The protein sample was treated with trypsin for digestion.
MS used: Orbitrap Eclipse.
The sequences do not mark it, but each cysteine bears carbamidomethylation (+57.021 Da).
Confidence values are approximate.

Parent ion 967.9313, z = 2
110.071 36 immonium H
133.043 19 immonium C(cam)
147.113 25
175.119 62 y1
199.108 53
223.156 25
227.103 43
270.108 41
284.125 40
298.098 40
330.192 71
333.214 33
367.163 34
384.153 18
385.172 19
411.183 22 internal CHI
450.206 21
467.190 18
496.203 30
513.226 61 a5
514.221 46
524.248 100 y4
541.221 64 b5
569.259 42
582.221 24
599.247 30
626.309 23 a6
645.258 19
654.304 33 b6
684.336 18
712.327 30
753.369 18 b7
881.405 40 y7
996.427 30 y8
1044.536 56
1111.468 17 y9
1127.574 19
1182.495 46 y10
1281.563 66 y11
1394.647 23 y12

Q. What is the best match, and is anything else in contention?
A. SGVCHIVADDELDAYDR [0.99]

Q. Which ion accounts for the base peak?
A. mz=524.248; ion=y4; description=the last 4 residues (AYDR), charge 1+

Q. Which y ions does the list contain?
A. y1, y4, y7, y8, y9, y10, y11 and y12.

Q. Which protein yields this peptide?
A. Biotin-dependent acetyl-/propionyl-coenzyme A carboxylase beta6 subunit (accD6, P9WQH5), residues 188 to 204.